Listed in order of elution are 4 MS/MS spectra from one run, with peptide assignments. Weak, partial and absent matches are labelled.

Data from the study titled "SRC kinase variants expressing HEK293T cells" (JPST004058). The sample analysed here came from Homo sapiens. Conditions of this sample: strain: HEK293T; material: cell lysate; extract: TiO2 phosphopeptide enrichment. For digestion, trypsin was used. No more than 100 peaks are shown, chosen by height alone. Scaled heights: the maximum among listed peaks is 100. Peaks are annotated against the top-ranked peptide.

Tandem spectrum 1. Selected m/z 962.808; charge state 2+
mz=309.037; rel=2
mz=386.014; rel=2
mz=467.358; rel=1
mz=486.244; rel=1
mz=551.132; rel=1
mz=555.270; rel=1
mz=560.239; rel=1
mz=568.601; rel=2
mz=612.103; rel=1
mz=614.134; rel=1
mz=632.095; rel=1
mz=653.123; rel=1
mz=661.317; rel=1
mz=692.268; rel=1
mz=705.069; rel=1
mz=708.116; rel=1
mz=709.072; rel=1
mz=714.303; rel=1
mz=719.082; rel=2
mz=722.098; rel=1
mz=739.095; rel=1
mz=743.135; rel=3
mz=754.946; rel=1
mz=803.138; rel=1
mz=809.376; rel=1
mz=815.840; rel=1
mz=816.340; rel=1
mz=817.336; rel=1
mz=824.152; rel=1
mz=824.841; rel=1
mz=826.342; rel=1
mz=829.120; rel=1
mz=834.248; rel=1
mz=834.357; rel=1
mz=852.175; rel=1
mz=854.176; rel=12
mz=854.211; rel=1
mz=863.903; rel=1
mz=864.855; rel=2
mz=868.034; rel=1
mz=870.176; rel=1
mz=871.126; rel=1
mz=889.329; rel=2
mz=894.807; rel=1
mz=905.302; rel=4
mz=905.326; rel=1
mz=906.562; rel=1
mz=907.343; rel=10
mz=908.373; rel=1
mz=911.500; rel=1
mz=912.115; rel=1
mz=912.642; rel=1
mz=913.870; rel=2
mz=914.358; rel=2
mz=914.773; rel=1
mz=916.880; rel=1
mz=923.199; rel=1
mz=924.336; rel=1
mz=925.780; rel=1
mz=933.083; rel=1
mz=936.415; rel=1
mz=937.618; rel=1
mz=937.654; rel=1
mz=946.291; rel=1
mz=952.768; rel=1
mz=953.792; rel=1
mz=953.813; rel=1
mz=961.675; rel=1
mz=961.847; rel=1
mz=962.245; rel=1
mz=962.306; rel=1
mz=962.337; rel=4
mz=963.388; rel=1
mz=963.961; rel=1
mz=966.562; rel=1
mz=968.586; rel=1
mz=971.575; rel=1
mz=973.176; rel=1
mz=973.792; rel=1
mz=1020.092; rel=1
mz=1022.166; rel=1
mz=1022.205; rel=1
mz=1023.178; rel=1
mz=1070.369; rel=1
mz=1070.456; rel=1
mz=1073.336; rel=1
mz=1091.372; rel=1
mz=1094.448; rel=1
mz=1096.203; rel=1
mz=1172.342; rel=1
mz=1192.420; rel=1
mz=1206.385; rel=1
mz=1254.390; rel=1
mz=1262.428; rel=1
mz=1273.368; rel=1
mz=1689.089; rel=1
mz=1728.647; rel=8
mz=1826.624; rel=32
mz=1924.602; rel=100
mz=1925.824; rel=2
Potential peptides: unidentified

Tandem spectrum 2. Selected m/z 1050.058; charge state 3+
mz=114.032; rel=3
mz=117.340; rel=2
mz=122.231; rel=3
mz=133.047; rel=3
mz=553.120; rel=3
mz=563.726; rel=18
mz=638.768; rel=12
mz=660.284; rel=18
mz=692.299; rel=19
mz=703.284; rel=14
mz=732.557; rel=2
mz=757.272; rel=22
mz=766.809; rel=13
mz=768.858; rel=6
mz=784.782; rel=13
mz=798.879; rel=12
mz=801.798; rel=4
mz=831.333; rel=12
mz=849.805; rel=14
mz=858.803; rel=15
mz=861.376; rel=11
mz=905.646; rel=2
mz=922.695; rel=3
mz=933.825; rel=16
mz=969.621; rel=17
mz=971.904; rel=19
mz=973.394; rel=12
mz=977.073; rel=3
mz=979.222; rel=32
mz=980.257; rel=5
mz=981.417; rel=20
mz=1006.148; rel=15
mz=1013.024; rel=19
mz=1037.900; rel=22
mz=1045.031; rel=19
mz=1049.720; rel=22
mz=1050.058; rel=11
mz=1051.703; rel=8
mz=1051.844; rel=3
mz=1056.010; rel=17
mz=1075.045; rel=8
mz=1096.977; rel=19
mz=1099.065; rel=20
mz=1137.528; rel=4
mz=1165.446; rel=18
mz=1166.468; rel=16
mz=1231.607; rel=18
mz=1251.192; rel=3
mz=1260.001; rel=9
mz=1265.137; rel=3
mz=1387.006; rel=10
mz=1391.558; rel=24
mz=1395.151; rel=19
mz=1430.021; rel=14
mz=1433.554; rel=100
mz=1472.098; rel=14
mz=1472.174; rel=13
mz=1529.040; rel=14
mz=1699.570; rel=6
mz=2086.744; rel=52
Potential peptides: not identified

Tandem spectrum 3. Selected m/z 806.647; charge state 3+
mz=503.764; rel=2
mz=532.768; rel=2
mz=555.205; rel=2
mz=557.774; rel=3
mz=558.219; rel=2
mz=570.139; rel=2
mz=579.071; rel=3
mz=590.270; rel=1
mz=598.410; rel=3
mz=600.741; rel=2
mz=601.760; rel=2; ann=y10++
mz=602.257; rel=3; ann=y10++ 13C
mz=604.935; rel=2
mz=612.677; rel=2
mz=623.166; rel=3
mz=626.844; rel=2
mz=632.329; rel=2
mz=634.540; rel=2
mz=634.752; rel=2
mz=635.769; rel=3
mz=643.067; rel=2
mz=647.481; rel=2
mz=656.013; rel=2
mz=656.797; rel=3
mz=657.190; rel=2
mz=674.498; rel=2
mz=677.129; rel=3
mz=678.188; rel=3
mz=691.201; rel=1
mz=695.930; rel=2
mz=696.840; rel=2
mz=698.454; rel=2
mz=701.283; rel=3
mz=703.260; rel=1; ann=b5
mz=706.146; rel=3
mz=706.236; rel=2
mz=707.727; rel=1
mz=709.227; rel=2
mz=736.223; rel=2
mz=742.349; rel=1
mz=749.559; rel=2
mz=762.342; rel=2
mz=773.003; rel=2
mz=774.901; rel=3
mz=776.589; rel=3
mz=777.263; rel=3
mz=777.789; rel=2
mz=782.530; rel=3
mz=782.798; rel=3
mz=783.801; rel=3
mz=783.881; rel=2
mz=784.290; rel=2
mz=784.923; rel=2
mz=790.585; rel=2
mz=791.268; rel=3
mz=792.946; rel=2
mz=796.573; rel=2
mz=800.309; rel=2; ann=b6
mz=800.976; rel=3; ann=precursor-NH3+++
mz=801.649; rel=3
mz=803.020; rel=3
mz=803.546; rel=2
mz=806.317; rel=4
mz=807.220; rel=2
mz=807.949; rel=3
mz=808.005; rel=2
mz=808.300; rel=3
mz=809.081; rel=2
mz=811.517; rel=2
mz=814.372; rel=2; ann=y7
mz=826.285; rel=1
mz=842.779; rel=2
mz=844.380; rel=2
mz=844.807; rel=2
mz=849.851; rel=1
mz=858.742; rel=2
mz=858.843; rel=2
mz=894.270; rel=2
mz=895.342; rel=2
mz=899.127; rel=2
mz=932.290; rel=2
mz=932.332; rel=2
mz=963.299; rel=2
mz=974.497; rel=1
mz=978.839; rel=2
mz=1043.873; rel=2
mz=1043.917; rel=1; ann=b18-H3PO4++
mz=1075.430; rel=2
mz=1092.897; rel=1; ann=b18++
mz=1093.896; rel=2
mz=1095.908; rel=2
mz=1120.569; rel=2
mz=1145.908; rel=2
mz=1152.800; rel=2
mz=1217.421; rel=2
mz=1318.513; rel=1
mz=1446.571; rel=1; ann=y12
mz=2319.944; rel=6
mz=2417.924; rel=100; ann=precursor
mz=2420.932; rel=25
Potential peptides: {"KFS[Phospho]MEPGDEDLDC[Carbamidomethyl]DNDHVSK": "40%", "another sequence or form": "60%"}

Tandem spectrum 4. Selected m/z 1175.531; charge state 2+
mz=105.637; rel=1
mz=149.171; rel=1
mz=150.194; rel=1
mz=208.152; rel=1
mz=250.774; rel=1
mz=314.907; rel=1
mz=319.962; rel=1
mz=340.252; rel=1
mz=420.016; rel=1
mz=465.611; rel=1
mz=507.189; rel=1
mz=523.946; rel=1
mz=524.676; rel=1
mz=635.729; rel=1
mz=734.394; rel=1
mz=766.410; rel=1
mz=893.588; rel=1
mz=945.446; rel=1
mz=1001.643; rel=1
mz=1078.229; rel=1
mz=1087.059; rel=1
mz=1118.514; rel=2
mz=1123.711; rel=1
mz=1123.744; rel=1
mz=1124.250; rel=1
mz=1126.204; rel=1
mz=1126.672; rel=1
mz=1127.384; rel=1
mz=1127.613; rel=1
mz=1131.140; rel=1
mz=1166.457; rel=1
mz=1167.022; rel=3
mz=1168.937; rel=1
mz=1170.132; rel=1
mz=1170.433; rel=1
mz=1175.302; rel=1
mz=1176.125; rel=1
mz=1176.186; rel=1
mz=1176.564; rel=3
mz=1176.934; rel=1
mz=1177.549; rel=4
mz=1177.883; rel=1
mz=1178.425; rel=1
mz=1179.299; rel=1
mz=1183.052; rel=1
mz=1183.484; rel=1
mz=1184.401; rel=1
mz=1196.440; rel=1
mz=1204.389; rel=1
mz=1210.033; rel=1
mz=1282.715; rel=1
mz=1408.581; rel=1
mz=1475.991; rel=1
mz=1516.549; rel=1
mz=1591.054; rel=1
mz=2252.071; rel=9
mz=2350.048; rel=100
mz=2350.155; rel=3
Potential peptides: not identified